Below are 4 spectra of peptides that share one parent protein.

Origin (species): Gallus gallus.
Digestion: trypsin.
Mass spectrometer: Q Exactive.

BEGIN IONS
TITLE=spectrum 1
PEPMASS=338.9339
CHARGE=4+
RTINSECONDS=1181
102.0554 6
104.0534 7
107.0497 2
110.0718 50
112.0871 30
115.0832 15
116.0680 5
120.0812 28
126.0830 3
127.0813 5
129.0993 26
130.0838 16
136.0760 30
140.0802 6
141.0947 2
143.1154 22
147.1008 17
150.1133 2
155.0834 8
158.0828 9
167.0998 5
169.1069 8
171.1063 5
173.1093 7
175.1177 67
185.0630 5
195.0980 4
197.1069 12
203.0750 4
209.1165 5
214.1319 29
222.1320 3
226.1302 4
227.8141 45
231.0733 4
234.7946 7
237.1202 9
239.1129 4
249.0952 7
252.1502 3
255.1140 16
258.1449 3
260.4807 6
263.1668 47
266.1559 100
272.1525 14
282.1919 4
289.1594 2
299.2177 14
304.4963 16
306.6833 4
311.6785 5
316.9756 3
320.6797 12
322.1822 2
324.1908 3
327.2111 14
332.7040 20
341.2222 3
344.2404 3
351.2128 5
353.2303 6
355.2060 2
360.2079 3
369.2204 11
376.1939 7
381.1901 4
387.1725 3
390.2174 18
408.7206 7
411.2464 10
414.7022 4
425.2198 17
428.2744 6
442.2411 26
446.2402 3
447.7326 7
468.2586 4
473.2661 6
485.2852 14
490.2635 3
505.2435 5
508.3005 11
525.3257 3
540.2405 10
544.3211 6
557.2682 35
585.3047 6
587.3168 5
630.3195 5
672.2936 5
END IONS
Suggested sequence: RGLDDDRPPRR, probability 0.99
Peaks accounted for:
y6 3+: 266.1559
y1: 175.1177
y4 2+: 263.1668
y5 3+: 227.8141
b5: 557.2682
imm. R-NH3: 112.0871
b2: 214.1319
b4: 442.2411
y5-NH3 2+: 332.7040
y6-NH3 2+: 390.2174
b4-NH3: 425.2198
y7 3+: 304.4963
a3: 299.2177
b3: 327.2111
b2-NH3: 197.1069
y4-NH3: 508.3005
y3-NH3: 411.2464
b5-NH3: 540.2405
y7-NH3 2+: 447.7326
y3: 428.2744
y8-NH3 2+: 505.2435
b6: 672.2936
internal RPP: 351.2128
b7 2+: 414.7022
y4: 525.3257
y5 2+: 341.2222

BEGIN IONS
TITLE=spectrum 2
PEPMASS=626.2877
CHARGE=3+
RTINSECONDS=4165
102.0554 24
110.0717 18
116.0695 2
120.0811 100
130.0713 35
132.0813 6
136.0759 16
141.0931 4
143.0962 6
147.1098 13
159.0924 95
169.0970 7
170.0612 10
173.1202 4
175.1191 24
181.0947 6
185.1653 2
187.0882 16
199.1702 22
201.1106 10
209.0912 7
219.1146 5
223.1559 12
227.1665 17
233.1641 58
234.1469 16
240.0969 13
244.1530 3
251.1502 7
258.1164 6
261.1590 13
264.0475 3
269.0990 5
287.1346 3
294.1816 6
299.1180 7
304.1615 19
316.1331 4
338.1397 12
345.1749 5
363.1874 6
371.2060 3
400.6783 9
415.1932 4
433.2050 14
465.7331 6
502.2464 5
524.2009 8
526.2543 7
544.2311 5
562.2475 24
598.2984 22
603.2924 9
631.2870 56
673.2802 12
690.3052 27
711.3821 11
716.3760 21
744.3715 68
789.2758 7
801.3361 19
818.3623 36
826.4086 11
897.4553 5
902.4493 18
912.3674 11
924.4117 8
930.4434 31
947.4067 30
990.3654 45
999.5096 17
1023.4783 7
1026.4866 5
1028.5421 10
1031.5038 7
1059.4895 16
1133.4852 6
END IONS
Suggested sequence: VRDMELWEQQEEER, probability 0.99
Peaks accounted for:
b2-NH3 2+: 120.0811
imm. W: 159.0924
b6: 744.3715
b5: 631.2870
y6: 818.3623
b7: 930.4434
y7: 947.4067
y5: 690.3052
y1: 175.1191
imm. E: 102.0554
y4: 562.2475
a6: 716.3760
y6-NH3: 801.3361
y2: 304.1615
a7: 902.4493
b8: 1059.4895
y3: 433.2050
y5-NH3: 673.2802
y6-H2O 2+: 400.6783
a5: 603.2924
a8: 1031.5038
y8: 1133.4852
b7 2+: 465.7331
b4: 502.2464
y4-H2O: 544.2311
y3-H2O: 415.1932
b3: 371.2060
y2-NH3: 287.1346

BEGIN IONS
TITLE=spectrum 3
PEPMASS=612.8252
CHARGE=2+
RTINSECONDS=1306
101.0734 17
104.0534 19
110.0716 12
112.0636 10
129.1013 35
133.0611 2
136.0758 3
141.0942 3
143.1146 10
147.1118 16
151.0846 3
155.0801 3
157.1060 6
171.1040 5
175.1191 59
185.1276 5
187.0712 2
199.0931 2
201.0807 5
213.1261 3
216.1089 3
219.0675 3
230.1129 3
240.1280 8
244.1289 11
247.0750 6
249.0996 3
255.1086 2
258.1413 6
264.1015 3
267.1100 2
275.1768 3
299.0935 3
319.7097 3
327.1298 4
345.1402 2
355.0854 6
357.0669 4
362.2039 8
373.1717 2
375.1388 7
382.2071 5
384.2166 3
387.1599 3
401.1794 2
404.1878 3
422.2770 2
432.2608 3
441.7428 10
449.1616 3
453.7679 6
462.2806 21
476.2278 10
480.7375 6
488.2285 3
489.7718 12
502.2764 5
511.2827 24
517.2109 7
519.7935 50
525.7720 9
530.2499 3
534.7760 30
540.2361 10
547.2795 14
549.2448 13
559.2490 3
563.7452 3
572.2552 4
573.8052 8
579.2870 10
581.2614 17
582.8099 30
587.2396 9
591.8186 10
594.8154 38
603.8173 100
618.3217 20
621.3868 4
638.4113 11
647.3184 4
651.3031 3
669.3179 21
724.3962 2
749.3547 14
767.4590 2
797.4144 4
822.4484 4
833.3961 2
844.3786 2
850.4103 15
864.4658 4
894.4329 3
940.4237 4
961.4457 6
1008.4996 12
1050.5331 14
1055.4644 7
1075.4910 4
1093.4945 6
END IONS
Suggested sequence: ADDREPPLRR, probability 0.98
Peaks accounted for:
prec-H2O 2+: 603.8173
y1: 175.1191
y8 2+: 519.7935
y8-NH3 2+: 511.2827
y7 2+: 462.2806
b9: 1050.5331
y5: 638.4113
b9 2+: 525.7720
b5: 587.2396
y7-NH3 2+: 453.7679
y5-NH3: 621.3868
a5: 559.2490
y5 2+: 319.7097
b8: 894.4329
internal DDR: 387.1599
internal DRE: 401.1794
y6: 767.4590
b2: 187.0712

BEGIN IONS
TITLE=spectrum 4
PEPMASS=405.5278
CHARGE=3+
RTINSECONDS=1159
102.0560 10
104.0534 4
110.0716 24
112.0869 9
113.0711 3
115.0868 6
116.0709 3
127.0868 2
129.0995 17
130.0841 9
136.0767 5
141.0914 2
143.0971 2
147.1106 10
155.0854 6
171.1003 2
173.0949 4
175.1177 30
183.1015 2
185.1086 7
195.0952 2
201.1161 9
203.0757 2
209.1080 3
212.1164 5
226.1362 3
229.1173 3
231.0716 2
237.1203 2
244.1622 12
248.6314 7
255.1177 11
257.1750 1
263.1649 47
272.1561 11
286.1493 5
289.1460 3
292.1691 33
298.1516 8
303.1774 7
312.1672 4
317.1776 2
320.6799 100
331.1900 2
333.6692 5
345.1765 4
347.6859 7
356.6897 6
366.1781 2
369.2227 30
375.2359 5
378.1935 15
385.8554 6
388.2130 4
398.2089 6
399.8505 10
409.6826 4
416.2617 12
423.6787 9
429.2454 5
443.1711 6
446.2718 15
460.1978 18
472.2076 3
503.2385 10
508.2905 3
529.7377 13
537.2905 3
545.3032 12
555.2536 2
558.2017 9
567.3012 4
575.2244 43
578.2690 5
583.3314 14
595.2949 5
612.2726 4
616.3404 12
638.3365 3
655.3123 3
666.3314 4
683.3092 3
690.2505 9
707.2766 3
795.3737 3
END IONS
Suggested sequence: RGMDDDRPPR, probability 0.99
Peaks accounted for:
y5 2+: 320.6799
y4 2+: 263.1649
b5: 575.2244
y1: 175.1177
y3: 369.2227
b4: 460.1978
y6 2+: 378.1935
y9 2+: 529.7377
prec-NH3 3+: 399.8505
imm. R-NH3: 112.0869
b6: 690.2505
b7 2+: 423.6787
b5-NH3: 558.2017
b4-NH3: 443.1711
y5-NH3 2+: 312.1672
imm. M: 104.0534
b8 2+: 472.2076
a3: 317.1776

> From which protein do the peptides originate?
Eukaryotic translation initiation factor 3 subunit A (EIF3A, A0A8V0XE72).

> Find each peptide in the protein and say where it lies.
VRDMELWEQQEEER (719-732), RGMDDDRPPR (1025-1034), RGLDDDRPPRR (1105-1115), ADDREPPLRR (1295-1304).

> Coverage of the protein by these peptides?
45 of 1394 residues (3%).